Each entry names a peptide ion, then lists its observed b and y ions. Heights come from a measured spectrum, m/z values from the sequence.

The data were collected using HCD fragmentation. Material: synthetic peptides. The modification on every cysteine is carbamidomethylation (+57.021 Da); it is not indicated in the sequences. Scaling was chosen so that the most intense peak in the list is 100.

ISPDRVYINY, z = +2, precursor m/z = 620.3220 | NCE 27
"182.0812","57.0" y1;
"201.1234","43.0" b2;
"296.1241","47.0" y2;
"409.2082","6.0" y3;
"416.2216","7.0" b7++;
"520.2640","74.0" y8++;
"529.7851","18.0" b9++;
"563.7800","3.0" y9++;
"569.3042","4.0" b5;
"668.3726","7.0" b6;
"827.4410","4.0" y6;
"831.4359","40.0" b7;
"942.4680","5.0" y7;
"944.5200","63.0" b8;
"1039.5208","100.0" y8;
"1058.5629","26.0" b9;
"1126.5527","17.0" y9

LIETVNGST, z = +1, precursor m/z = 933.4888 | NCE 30
"227.1754","100.0" b2;
"356.2180","50.0" b3;
"378.1619","11.2" y4;
"457.2657","81.2" b4;
"477.2303","11.2" y5;
"556.3341","15.0" b5;
"578.2780","10.0" y6;
"727.3985","10.0" b7

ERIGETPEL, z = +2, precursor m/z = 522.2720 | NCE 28
"132.1019","24.0" y1;
"261.1445","3.0" y2;
"286.1510","5.0" b2;
"343.6770","2.0" b6++;
"358.1973","51.0" y3;
"392.2034","9.0" b7++;
"399.2350","2.0" b3;
"456.2565","3.0" b4;
"456.7247","7.0" b8++;
"459.2449","7.0" y4;
"585.2991","19.0" b5;
"686.3468","100.0" b6;
"758.3931","2.0" y7;
"912.4421","58.0" b8